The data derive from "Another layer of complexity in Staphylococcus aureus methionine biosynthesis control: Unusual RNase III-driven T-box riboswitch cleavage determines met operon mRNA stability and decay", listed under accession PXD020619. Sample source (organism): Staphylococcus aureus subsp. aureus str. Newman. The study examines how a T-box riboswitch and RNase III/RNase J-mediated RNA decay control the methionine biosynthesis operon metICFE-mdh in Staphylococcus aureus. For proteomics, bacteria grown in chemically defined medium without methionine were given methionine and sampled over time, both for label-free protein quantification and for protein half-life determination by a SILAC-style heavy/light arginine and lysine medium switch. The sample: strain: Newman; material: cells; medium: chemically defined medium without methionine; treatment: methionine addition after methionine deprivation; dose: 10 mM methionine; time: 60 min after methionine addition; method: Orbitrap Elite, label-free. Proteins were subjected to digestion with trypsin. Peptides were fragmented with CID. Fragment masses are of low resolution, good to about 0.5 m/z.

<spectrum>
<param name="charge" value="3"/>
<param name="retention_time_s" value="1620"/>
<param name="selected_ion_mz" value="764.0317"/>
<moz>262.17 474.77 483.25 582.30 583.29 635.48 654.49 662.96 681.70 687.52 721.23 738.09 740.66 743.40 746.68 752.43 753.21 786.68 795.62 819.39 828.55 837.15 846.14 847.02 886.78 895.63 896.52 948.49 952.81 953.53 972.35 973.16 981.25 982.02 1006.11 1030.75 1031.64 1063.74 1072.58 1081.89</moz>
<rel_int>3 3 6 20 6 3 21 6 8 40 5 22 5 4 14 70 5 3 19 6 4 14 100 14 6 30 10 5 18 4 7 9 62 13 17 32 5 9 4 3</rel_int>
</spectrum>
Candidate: ETVGNVTDNK(cam)NLENEGKEDK
Match confidence: 0.60
Other contenders: ETVGNVTD(cam)NKNLENEGKEDK, 0.10
Precursor neutral mass: 2289.073 Da
Explained peaks for the first candidate: 262.17 y2, 474.77 y8++, 483.25 b5-H2O, 582.30 b6-H2O, 635.48 y16+++, 654.49 y17+++, 662.96 b12-H2O++, 687.52 y18+++, 721.23 y19+++, 738.09 y12++, 795.62 y13++, 819.39 y7, 837.15 y14-H2O++, 846.14 y14++, 895.63 y15++, 948.49 y8, 952.81 y16++, 981.25 y17++, 1006.11 b18-H2O++, 1030.75 y18++, 1063.74 b19-H2O++